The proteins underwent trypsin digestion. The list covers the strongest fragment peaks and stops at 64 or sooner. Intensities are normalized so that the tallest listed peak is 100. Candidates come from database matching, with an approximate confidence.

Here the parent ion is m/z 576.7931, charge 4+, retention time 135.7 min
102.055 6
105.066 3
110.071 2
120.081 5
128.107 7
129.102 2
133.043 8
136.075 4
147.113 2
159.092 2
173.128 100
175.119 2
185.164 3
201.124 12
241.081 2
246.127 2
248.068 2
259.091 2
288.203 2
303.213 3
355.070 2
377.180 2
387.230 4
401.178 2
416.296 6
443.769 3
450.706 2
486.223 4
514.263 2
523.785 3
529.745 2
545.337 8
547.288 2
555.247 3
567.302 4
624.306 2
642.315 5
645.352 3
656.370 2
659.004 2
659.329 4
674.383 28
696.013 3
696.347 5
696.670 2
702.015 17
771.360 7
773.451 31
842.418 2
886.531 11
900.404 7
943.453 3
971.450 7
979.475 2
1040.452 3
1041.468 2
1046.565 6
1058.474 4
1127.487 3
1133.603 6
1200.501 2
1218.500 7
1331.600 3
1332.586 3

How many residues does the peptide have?
19 amino acid residues.

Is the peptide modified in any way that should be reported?
Yes, list carbamidomethylation on C12.

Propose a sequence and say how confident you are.
1. SIEDRIQEEASC[Carbamidomethyl]LVEELRK: 99%

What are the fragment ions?
147.113 (y1); 303.213 (y2); 416.296 (y3); 545.337 (y4); 674.383 (y5); 773.451 (y6); 387.230 (y6²⁺); 886.531 (y7); 443.769 (y7²⁺); 1046.565 (y8); 523.785 (y8²⁺); 1133.603 (y9); 567.302 (y9²⁺); 659.004 (y16³⁺); 702.015 (y17³⁺); 201.124 (b2); 129.102 (y1-H2O); 656.370 (y5-H2O); 979.475 (y16-NH3²⁺); 173.128 (a2); 241.081 (int EE-H2O); 248.068 (int SC[Carbamidomethyl]); 259.091 (int EE); 401.178 (int EDR); 514.263 (int IEDR); 102.055 (E immonium); 133.043 (C(cam) immonium)

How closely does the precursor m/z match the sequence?
Compared with the calculated m/z (576.7930), the error amounts to +0.2 ppm.

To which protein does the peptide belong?
Cytochrome P450 2C55 (Cyp2c55, Q9D816), residues 140 to 158.

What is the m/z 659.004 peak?
mz=659.004; ion=y16³⁺; description=the last 16 residues (DRIQEEASCLVEELRK), charge 3+